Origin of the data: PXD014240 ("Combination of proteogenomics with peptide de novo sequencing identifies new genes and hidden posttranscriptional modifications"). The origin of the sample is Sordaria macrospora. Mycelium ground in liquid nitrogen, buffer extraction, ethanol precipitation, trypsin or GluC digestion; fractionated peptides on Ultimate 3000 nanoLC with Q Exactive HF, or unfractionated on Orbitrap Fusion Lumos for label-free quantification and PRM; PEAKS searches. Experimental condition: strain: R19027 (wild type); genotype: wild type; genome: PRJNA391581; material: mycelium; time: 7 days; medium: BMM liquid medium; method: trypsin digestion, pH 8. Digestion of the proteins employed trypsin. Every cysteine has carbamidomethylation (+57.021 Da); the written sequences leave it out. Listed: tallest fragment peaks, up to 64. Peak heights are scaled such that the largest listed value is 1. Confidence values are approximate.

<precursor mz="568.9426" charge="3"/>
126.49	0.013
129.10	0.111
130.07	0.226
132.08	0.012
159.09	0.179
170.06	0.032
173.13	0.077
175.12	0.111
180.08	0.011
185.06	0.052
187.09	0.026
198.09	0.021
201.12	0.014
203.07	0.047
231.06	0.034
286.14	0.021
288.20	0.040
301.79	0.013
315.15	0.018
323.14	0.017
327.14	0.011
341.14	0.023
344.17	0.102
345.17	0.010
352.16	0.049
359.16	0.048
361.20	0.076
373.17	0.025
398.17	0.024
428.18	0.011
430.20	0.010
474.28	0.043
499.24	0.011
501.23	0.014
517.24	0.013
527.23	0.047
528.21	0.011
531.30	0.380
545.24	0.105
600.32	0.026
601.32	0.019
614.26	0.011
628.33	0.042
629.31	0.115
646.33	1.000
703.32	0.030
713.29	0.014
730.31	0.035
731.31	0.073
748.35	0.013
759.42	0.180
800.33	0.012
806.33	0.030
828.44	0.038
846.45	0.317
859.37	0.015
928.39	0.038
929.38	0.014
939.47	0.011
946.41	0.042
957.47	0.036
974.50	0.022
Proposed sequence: DDKWWQSLN(+0.98)GIWR
Estimated confidence: 99%
Not ruled out: nothing close
Elemental formula: C79H109N21O22
Precursor error: +0.2 ppm
Cleavages seen: 11 of 12
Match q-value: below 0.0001
Protein's organism: Sordaria macrospora
Assignments:
175.12 → y1
361.20 → y2
474.28 → y3
531.30 → y4
646.33 → y5
759.42 → y6
846.45 → y7
974.50 → y8
231.06 → b2
359.16 → b3
180.08 → b3++
545.24 → b4
731.31 → b5
859.37 → b6
946.41 → b7
344.17 → y2-NH3
629.31 → y5-NH3
828.44 → y7-H2O
957.47 → y8-NH3
341.14 → b3-H2O
527.23 → b4-H2O
528.21 → b4-NH3
928.39 → b7-H2O
929.38 → b7-NH3
203.07 → a2
703.32 → a5
173.13 → internal SL-CO
201.12 → internal SL
286.14 → internal LN(+0.98)G
315.15 → internal WQ
345.17 → internal WW-CO
373.17 → internal WW
159.09 → imm W